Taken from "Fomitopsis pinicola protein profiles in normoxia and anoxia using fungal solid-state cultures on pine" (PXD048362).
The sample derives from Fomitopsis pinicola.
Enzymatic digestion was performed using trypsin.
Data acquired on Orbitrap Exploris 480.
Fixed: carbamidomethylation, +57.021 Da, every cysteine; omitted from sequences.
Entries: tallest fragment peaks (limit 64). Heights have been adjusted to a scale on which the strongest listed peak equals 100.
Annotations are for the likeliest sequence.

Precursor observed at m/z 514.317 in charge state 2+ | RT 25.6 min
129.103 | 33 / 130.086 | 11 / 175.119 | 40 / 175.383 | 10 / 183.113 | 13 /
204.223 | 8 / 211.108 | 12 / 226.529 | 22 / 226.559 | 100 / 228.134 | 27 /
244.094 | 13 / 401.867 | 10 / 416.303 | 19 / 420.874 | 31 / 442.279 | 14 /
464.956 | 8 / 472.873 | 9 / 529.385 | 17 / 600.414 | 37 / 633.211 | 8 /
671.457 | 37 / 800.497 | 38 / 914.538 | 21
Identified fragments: 175.119 -> y1 +R; 416.303 -> y3 +LK; 529.385 -> y4 +I; 600.414 -> y5 +A; 671.457 -> y6 +A; 800.497 -> y7 +E; 914.538 -> y8 +N; 228.134 -> b2 +LN; 211.108 -> b2-NH3; 244.094 -> int NE
What it could be:
1. LNEAAILKR 0.99
Mods: none | Theoretical neutral mass: 1026.6186 Da | Explained intensity: 48% | Protein: DNA sliding clamp PCNA (FOMPIDRAFT_1168664, S8DW16) | Protein positions: 6-14 | Residues whose order the peaks leave open: L7-K8